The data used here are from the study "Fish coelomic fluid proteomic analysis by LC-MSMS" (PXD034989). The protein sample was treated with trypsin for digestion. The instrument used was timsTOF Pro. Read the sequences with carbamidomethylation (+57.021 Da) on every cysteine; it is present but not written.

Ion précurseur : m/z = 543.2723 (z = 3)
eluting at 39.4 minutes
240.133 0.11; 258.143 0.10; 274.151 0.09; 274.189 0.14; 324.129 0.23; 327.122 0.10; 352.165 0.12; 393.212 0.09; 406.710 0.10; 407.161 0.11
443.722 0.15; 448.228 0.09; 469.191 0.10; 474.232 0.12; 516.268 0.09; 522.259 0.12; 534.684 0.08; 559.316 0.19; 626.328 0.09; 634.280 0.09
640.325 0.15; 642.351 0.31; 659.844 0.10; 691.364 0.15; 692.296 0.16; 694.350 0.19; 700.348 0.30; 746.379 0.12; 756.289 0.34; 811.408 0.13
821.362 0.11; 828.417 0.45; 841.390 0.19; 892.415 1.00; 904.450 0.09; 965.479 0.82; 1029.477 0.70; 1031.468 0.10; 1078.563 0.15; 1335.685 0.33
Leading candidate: EVGTVIHGEM[Oxidation]IGDVR
Estimated probability: 0.90
Close rivals: none found
Modifications: oxidation on M10; Monoisotopic mass: 1626.8036 Da; Error: -5.2 ppm; Explained intensity: 56%; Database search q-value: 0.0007; Order not shown by the fragments: E1-V2, T4-I6, G8-M10, I11-D13, V14-R15
Assignments:
- 258.143: a3
- 274.189: y2
- 324.129: HGE internal
- 448.228: y12 3+
- 559.316: y5
- 642.351: y6-CH4SO
- 700.348: y13 2+
- 828.417: y8-CH4SO
- 892.415: y8
- 904.450: b9-H2O
- 965.479: y9-CH4SO
- 1029.477: y9
- 1078.563: y10-CH4SO